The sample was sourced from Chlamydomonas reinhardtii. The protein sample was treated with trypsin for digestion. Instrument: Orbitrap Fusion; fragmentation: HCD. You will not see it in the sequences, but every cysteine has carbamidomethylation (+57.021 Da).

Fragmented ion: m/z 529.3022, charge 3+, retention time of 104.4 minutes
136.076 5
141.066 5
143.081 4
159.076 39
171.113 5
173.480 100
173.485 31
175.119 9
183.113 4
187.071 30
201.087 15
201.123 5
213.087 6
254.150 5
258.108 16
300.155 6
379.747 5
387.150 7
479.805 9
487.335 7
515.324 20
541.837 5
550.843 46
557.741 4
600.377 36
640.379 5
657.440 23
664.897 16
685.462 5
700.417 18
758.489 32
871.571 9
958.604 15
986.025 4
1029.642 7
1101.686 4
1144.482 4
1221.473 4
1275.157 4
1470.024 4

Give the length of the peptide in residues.
Residue count: 16.

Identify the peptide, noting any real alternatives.
DAAEVAASLTGLALKR [99%]

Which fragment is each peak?
y11^2+ 550.843 | a2 159.076 | y12^2+ 600.377 | y7 758.489 | b2 187.071 | y6 657.440 | y10^2+ 515.324 | y14^2+ 700.417 | b3 258.108 | y13^2+ 664.897 | AE internal 201.087 | y9 958.604 | y1 175.119 | y8 871.571 | y9^2+ 479.805 | b4 387.150 | y4 487.335 | y10 1029.642 | AEV internal 300.155 | y7^2+ 379.747 | VA internal 171.113 | SL internal 201.123 | y11-18^2+ 541.837 | AA internal 143.081 | SL-18 internal 183.113